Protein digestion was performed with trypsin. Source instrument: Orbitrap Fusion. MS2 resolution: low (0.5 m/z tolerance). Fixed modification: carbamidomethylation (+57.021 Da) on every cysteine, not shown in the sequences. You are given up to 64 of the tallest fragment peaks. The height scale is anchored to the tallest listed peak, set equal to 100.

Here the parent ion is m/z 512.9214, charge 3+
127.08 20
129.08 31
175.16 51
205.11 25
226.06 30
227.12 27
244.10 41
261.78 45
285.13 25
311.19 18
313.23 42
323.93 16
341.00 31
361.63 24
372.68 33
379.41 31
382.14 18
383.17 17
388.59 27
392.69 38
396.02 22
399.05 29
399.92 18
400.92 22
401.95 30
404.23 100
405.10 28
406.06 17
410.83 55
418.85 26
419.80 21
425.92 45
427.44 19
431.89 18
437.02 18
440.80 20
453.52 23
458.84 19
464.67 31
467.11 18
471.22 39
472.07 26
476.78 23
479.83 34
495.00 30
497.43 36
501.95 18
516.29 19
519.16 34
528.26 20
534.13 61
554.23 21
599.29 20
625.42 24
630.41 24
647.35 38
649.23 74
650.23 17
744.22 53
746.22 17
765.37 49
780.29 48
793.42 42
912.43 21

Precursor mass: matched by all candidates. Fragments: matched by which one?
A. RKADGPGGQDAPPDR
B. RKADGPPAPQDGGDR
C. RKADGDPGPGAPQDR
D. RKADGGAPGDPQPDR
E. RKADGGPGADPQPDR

B, namely RKADGPPAPQDGGDR. Matched b and y ions: 9 for A, 16 for B, 6 for C, 9 for D and 8 for E.

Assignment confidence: confident, 99%
Fragment assignments:
404.23	y4+
534.13	y11++
744.22	y7+
175.16	y1+
793.42	b8+
313.23	b6++
471.22	b4+
647.35	y6+
519.16	y5+
372.68	y7++
129.08	a1+
405.10	y4+ isotope
285.13	b2+
361.63	b7++
625.42	b6+
912.43	y9+
528.26	b5+